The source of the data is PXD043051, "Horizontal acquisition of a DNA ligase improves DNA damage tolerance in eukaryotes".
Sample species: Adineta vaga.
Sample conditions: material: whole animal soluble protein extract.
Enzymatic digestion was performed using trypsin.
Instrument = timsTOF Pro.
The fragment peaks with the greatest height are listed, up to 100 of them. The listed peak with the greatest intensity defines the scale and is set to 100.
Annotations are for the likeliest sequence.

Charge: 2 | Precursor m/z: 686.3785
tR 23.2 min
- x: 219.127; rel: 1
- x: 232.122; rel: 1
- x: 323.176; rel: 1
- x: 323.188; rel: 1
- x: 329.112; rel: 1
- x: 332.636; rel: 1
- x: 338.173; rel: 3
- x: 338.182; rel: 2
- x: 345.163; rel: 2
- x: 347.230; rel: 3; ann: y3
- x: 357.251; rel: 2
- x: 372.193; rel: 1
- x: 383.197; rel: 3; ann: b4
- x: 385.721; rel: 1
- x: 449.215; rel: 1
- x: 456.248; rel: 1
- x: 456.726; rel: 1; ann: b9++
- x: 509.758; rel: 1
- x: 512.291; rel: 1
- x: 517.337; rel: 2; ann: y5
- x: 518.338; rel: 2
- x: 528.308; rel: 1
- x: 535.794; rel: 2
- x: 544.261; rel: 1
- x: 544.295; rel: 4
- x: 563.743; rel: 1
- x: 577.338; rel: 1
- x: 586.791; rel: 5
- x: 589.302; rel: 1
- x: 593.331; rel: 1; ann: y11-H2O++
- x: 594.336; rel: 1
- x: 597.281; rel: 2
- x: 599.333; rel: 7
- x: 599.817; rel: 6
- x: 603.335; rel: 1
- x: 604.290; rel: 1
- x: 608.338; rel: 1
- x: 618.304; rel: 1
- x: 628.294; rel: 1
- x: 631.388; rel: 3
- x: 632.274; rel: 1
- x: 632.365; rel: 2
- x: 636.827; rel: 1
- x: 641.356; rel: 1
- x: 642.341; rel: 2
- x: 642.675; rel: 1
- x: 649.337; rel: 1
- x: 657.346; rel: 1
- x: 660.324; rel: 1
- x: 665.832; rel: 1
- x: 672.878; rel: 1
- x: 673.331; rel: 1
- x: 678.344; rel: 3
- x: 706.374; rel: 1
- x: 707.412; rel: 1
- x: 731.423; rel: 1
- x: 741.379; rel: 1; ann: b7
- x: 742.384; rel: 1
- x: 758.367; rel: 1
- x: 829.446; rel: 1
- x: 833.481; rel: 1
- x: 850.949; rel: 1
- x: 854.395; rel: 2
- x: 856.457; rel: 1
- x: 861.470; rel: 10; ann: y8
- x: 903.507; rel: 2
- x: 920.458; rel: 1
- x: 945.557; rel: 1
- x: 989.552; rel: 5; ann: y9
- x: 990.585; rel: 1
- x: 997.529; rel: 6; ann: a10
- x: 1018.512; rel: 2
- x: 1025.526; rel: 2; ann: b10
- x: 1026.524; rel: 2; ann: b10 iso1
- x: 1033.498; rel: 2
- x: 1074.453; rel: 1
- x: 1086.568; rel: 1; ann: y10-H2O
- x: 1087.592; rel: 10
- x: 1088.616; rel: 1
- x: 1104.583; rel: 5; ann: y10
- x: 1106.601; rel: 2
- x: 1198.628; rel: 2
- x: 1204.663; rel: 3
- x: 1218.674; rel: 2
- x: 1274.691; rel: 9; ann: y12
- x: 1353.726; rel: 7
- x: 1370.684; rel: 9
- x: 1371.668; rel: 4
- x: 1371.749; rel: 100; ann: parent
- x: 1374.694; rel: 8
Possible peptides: {"PAVDKTENGLLSK": "firm, 99%"}
Monoisotopic mass: 1370.7405 Da; Matched intensity: 49%; Precursor neutral mass: 1370.742 Da; Residues whose order the peaks leave open: A2-V3, T6-E7, L11-K13